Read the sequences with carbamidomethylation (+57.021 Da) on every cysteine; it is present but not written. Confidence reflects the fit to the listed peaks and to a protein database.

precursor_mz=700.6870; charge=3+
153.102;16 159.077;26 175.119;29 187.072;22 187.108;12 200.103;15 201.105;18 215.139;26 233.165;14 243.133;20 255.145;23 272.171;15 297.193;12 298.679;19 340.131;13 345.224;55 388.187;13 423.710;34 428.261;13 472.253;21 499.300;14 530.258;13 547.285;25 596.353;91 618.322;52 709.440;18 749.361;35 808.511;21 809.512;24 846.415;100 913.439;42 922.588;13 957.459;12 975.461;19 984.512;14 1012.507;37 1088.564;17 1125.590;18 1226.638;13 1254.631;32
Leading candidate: DAENLVRDVIEPMASDGLR
Reliability: firm, 99%
Alternatives: none in contention
PTMs: none
Formula: C87H146N26O32S
Monoisotopic mass: 2099.0317 Da
Precursor error: +3.5 ppm
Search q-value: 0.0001
Protein: Calcium-transporting ATPase (mca-3, O76832)
Position in protein: 585-603
Stretches of unproven order: D1-A2, E3-D8, S15-D16, G17-L18
Matched peaks:
175.119 → y1 +R
345.224 → y3 +GL
547.285 → y5 +SD
618.322 → y6 +A
749.361 → y7 +M
846.415 → y8 +P
423.710 → y8^2
975.461 → y9 +E
187.072 → b2 +DA
913.439 → b8
1012.507 → b9 +V
1125.590 → b10 +I
1254.631 → b11 +E
530.258 → y5-NH3
159.077 → a2
984.512 → a9
1226.638 → a11
215.139 → int. IE-CO
243.133 → int. IE

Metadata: Species in the dataset: Caenorhabditis elegans and Homo sapiens. The peptides result from digestion with trypsin. Instrument: Q Exactive HF (fragmentation by HCD).